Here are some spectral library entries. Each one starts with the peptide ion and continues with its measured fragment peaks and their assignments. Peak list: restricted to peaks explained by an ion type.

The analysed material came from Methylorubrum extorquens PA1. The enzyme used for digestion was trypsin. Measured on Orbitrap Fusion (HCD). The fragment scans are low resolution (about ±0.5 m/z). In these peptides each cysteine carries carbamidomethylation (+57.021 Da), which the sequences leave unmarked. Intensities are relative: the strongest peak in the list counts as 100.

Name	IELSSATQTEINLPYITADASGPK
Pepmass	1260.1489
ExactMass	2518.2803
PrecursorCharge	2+
MZ 1119.62, rel 100, id y11
MZ 1120.59, rel 84, id y11 13C
MZ 746.42, rel 58, id y8
MZ 1346.72, rel 49, id y13
MZ 459.26, rel 36, id y5
MZ 301.16, rel 26, id y3
MZ 1347.78, rel 22, id y13 13C
MZ 1459.82, rel 22, id y14
MZ 574.35, rel 21, id y6
MZ 645.43, rel 18, id y7
MZ 243.06, rel 17, id b2
MZ 356.24, rel 16, id b3
MZ 747.41, rel 14, id y8 13C
MZ 1232.66, rel 13, id y12
MZ 1287.73, rel 12, id b12
MZ 601.39, rel 11, id b6
MZ 1589.93, rel 10, id y15 13C
MZ 859.60, rel 9, id y9
MZ 931.54, rel 9, id b9
MZ 1588.86, rel 9, id y15
MZ 443.24, rel 8, id b4
ID confidence: almost certain

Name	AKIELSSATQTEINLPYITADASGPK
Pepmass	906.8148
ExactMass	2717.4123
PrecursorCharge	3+
MZ 1119.63, rel 100, id y11
MZ 560.46, rel 71, id y11++
MZ 1120.66, rel 57, id y11 13C
MZ 859.58, rel 52, id y9
MZ 800.56, rel 43, id b8 or b15++
MZ 1029.70, rel 36, id b10
MZ 555.31, rel 25, id b5
MZ 200.25, rel 23, id b2
MZ 687.14, rel 23, id b13++
MZ 746.33, rel 18, id y8
MZ 129.21, rel 17, id y1-H2O
MZ 883.53, rel 17, id y25+++ or b9-H2O
MZ 744.24, rel 15, id b14++
MZ 645.49, rel 14, id y7
MZ 574.45, rel 14, id y6
MZ 860.69, rel 14, id y9 13C
MZ 1039.40, rel 13, id y20++
MZ 735.14, rel 12, id b14-H2O++
MZ 230.29, rel 11, id y5++
ID confidence: almost certain